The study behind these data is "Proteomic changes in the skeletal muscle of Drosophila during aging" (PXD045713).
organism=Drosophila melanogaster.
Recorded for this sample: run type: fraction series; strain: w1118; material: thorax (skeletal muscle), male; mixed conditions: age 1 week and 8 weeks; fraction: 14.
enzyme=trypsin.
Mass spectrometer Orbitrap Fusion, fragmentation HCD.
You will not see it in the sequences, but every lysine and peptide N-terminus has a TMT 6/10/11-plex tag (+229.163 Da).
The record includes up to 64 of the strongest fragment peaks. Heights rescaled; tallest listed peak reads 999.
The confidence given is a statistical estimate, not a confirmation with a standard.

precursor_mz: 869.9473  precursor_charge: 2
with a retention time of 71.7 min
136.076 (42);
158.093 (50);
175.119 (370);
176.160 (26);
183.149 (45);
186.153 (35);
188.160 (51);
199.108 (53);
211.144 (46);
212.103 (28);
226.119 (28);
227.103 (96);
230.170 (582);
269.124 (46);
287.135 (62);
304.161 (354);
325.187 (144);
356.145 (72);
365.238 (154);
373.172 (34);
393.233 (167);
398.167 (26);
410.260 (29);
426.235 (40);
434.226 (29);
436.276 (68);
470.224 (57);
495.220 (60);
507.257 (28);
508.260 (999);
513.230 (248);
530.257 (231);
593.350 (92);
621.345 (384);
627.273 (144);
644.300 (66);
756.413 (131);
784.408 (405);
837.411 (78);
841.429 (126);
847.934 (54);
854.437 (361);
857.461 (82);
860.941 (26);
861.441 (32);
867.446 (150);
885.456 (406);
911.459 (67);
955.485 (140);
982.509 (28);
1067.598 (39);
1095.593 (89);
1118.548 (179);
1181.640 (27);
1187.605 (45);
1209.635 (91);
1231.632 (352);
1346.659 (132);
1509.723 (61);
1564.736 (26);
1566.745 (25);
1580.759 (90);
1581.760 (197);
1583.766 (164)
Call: YDLYTPLNPEER
Probability correct: 0.99
Molecular formula: C76[13C]4H120N17[15N]O25 | Calculated monoisotopic mass: 1737.8777 Da | Mass error: +1.4 ppm | Matched intensity: 84% | Cleavages seen: 10 of 11 | Protein match: GH15759p (sxe2, Q9VEY9)
Annotated peaks: 175.119 y1 +R, 304.161 y2 +E, 530.257 y4 +PE, 644.300 y5 +N, 854.437 y7 +PL, 955.485 y8 +T, 1118.548 y9 +Y, 1231.632 y10 +L, 1346.659 y11 +D, 393.233 b1 +Y, 508.260 b2 +D, 621.345 b3 +L, 784.408 b4 +Y, 885.456 b5 +T, 982.509 b6 +P, 1095.593 b7 +L, 1209.635 b8 +N, 158.093 y1-NH3, 287.135 y2-NH3, 513.230 y4-NH3, 627.273 y5-NH3, 837.411 y7-NH3, 867.446 b5-H2O, 365.238 a1, 593.350 a3, 756.413 a4, 857.461 a5, 1067.598 a7, 1181.640 a8, 860.941 parent-H2O++, 183.149 PL-CO internal, 199.108 TP internal, 211.144 PL internal, 212.103 NP internal, 227.103 PE internal, 325.187 PLN internal, 356.145 PEE internal, 426.235 TPLN internal, 136.076 immonium Y, 230.170 intact tag, 861.441 parent-H2O++ isotope